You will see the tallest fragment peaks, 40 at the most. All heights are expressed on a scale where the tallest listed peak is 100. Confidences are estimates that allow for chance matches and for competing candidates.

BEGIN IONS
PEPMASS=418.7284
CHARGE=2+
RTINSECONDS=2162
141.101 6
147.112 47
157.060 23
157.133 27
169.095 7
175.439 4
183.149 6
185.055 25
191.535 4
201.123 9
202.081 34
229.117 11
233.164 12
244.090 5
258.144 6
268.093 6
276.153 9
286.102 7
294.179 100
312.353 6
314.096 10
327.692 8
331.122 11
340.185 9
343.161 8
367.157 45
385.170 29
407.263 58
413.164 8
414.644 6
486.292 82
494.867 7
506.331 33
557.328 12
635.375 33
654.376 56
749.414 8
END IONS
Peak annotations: 147.112 -> y1+; 185.055 -> b2-NH3+; 201.123 -> int EV-CO; 202.081 -> b2+; 229.117 -> int EV; 244.090 -> int NE; 294.179 -> y2+; 314.096 -> b3-NH3+; 331.122 -> b3+; 343.161 -> int NEV; 407.263 -> y3+; 413.164 -> b4-NH3+; 506.331 -> y4+; 635.375 -> y5+; 749.414 -> y6+
Call: SNEVIFK
Est. probability: 99%
Precursor mass error: -2.1 ppm
Neutral mass: 835.442 Da
Stretches of unproven order: none

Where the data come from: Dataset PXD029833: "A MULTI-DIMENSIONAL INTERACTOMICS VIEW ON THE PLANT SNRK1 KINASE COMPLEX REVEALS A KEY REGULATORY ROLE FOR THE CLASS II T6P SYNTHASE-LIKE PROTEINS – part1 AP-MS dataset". The sample was taken from Arabidopsis thaliana. Digestion protease: trypsin.